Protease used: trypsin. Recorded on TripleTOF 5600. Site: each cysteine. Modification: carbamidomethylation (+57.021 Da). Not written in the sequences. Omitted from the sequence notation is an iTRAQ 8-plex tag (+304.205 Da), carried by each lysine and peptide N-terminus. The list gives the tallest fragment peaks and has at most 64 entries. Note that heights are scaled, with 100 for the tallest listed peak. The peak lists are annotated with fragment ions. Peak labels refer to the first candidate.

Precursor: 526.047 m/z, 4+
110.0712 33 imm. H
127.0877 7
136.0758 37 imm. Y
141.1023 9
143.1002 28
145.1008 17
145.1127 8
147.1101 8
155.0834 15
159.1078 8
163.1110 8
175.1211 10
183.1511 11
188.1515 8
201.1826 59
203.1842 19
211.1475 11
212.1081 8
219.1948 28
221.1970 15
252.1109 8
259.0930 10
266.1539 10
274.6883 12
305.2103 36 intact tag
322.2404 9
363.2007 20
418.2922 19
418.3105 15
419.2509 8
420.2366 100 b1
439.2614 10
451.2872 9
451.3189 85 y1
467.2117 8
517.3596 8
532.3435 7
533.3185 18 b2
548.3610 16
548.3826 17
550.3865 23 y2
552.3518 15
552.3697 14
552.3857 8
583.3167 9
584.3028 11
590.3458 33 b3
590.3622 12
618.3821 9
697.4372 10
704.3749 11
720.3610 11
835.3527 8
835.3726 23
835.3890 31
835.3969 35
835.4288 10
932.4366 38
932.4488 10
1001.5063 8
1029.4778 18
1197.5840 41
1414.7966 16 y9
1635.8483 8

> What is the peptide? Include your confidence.
DLGPGFYVNHFVK
Probability correct: 0.98

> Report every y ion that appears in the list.
y1, y2 and y9.

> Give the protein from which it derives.
3-hydroxyisobutyrate dehydrogenase-like 1, mitochondrial (Ahy_A03g014502, A0A445DY80), residues 260 to 272.

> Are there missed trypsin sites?
No missed cleavages.

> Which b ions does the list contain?
b1, b2 and b3.